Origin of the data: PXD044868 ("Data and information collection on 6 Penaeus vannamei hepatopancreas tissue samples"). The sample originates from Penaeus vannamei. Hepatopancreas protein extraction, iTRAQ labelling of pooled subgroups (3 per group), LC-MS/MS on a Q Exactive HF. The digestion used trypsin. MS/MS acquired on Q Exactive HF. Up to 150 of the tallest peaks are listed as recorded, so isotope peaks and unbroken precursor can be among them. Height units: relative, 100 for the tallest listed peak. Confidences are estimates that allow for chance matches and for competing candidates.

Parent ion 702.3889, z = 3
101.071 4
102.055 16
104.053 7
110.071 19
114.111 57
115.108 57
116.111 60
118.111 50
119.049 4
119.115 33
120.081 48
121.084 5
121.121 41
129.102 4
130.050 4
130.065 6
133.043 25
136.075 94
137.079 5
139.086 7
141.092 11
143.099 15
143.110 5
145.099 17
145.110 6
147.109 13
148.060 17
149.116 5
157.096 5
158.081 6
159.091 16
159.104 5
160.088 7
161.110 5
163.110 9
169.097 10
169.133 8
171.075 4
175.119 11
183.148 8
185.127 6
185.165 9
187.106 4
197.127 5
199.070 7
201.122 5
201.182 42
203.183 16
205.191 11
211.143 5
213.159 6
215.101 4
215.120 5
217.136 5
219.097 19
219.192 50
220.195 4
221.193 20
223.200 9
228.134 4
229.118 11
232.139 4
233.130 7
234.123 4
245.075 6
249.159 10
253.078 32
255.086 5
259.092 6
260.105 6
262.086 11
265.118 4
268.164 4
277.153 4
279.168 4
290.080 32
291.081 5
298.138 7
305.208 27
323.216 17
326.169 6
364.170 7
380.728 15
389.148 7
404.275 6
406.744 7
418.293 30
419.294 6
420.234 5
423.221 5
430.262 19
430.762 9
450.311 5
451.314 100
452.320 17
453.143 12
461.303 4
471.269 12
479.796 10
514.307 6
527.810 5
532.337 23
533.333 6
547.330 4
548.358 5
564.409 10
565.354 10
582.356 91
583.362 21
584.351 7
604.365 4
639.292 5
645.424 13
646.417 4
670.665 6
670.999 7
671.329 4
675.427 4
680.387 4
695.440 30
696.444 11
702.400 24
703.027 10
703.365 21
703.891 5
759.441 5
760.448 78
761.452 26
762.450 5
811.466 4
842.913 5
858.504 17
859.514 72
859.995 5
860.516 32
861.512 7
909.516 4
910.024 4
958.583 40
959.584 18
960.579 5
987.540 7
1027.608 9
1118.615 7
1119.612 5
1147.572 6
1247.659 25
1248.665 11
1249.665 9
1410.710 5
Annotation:
y1 451.314
imm. Y 136.075
y2 582.356
b4 760.448
b5 859.514
reporter ion 116.111
reporter ion 115.108
reporter ion 114.111
reporter ion 118.111
reporter ion 121.121
b6 958.583
reporter ion 119.115
internal-C(+57.02)E 290.080
b5 13C 860.516
y3 695.440
b1 418.293
b4 13C 761.452
imm. C(cam) 133.043
b8 1247.659
b2 532.337
y2 13C 583.362
b6 13C 959.584
y4 858.504
y1 13C 452.320
imm. E 102.055
b3 645.424
internal-C(+57.02)EY 453.143
internal-ID 229.118
b8 13C 1248.665
internal-C(+57.02)E-CO 262.086
y3 13C 696.444
internal-YI-CO 249.159
b8 13C2 1249.665
imm. M 104.053
internal-VC(+57.02)E 389.148
y5 987.540
b7 1118.615
internal-VC(+57.02) 260.105
b1 13C 419.294
y6 1147.572
internal-ID-CO 201.122
b4 13C2 762.450
internal-C(+57.02)E 13C 291.081
imm. Y 13C 137.079
b9 1410.710
b6 13C2 960.579
b7 13C 1119.612
internal-DV-CO 187.106
internal-YI 277.153
internal-NI 228.134
internal-DV 215.101
Sequences that fit:
1) (+304.21)-LNIDVVC(+57.02)EYIMK(+304.21) | 99%
Chemical formula: C80[13C]14H157N21[15N]2O26S2
Calculated monoisotopic mass: 2104.1522 Da
Matched intensity: 58%
Bond coverage: 11 of 11
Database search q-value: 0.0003
Residues whose order the peaks leave open: none